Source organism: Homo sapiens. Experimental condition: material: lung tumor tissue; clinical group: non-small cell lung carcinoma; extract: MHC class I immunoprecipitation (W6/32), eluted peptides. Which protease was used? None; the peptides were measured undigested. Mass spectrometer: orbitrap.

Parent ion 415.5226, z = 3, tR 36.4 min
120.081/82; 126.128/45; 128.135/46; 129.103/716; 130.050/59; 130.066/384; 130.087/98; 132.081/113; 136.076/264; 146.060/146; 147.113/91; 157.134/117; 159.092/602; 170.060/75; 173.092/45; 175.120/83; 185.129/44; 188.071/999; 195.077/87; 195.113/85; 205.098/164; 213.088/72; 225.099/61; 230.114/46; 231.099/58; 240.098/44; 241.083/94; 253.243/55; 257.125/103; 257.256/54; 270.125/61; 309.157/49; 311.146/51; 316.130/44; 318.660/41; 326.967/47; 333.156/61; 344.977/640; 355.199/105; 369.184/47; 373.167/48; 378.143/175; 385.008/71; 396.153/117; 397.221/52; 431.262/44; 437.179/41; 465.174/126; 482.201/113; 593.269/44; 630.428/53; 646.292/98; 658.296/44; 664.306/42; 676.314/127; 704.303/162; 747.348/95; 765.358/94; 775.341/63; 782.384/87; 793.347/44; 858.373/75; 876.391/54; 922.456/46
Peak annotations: 205.10 (y(1) +W); 396.15 (b(3) +EEH); 316.13 (y(2)-H2O); 241.08 (b(2)-H2O); 378.14 (b(3)-H2O); 465.17 (b(4)-H2O); 593.27 (b(5)-H2O); 664.31 (b(6)-H2O); 765.36 (b(7)-H2O); 231.10 (a(2)); 159.09 (immonium W)
Peptide: EEHSKATQEW, tentative, 60%; or other, tentative, 40%
Neutral mass: 1243.546 Da